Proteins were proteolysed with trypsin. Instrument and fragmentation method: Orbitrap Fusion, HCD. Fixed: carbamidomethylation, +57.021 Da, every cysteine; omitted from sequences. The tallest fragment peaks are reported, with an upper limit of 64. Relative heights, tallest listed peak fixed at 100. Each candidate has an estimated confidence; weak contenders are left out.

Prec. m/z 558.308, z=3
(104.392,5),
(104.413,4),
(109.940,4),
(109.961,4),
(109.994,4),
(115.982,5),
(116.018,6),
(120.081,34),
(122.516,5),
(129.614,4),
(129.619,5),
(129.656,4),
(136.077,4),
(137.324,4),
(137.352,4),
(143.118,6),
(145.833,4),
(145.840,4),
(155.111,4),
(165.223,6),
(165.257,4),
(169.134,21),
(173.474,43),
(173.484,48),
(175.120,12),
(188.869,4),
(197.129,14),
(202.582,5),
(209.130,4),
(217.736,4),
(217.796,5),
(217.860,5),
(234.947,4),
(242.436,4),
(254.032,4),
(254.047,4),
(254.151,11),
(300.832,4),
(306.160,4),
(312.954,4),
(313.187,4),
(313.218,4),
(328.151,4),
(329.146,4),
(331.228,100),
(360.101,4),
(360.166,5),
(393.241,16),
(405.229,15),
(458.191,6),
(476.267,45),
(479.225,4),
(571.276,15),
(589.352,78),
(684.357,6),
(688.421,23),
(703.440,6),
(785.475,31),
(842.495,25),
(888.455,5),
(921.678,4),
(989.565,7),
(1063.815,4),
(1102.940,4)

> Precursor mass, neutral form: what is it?
Computed: 1671.902 Da. Method: (m/z − 1.00728) × 3.

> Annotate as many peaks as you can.
y1 175.120, y2 306.160, y3 405.229, y4 476.267, y5 589.352, y6 688.421, y7 785.475, y7++ 393.241, y8 842.495, y9 989.565, b3 313.187, b5 571.276, b6 684.357, b8 888.455, int PV-CO 169.134, int PV 197.129, int GPV 254.151, int AQE 329.146, int AQEE 458.191, imm. F 120.081

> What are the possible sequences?
IAQEEIFGPVLAVMR - 99%

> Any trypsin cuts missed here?
The peptide contains none.